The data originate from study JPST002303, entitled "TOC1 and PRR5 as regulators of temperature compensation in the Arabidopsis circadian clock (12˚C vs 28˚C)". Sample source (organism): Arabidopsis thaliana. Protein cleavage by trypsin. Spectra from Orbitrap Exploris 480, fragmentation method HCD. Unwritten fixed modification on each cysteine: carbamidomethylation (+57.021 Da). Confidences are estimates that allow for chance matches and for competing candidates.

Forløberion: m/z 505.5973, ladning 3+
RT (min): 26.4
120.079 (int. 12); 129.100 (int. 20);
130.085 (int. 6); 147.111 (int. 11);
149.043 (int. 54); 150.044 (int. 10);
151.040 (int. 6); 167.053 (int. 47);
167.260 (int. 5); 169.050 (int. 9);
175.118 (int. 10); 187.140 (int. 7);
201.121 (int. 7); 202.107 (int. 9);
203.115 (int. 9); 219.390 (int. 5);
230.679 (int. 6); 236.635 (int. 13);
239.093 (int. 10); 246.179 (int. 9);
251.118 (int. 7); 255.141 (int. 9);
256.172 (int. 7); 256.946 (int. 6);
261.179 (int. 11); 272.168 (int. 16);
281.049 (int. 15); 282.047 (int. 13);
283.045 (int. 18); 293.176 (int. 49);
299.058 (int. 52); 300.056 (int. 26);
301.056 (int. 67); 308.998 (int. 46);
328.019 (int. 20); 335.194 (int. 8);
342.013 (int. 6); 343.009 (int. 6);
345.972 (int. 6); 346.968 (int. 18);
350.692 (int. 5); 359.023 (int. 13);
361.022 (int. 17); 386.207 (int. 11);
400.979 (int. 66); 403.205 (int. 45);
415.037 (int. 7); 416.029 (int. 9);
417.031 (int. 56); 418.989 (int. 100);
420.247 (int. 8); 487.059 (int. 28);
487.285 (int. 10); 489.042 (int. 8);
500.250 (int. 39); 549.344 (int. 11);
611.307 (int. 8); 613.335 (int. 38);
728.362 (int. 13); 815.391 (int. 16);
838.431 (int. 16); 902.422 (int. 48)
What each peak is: y1 (175.118); y2 (272.168); y3 (386.207); y4 (500.250); y5 (613.335); y6 (728.362); y7 (815.391); y8 (902.422); b2 (256.172); b3 (403.205); b3++ (202.107); b6++ (350.692); y2-NH3 (255.141); b2-NH3++ (120.079); b5-CH4SO (549.344); b8-CH4SO (838.431)
Peptide: VRM(ox)PISSDLNNPR (0.99)
Molecular formula: C62H107N21O21S
Monoisotopic mass: 1513.7671 Da
Precursor mass error: +2.0 ppm
Bond coverage: 10 of 12
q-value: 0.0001
Neutral mass: 1513.770 Da
Residues whose order the peaks leave open: V1-R2, P4-I5